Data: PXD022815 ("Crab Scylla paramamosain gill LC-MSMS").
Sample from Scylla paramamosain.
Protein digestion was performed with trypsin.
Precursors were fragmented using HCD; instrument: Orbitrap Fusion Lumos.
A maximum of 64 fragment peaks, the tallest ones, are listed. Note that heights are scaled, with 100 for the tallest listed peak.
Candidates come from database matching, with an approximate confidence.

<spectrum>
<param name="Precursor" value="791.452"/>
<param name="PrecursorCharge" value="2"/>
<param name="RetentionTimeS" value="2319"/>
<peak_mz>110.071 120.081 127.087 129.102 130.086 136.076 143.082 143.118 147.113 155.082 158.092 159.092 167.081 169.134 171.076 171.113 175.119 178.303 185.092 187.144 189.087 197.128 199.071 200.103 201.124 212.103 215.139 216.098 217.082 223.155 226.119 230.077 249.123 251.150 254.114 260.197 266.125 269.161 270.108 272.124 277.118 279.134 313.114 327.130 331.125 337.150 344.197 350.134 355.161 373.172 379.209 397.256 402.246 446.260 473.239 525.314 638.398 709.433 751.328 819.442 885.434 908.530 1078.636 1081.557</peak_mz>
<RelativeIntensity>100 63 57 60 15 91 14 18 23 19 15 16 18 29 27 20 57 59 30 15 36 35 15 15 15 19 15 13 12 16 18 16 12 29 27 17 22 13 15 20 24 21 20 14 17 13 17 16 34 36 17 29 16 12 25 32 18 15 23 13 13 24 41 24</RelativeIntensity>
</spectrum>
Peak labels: 147.113 y_1+; 260.197 y_2+; 397.256 y_3+; 525.314 y_5+; 638.398 y_6+; 709.433 y_7+; 908.530 y_9+; 1078.636 y_11+; 189.087 b_2+; 129.102 y_1-H2O+; 130.086 y_1-NH3+; 446.260 y_9-NH3++; 171.076 b_2-H2O+; 272.124 b_3-H2O+; 373.172 b_4-H2O+; 266.125 int GAH; 379.209 int IGAH; 110.071 Imm-H
Sequence: STTTIGLAQAIGAHLK
Confidence in the match: firm, 99%
Competing matches: none close
Intensity explained: 33% | Bond coverage: 9 of 15 | Residues whose order the peaks leave open: S1-T2, T3-I5, G6-L7, A8-Q9, G12-A13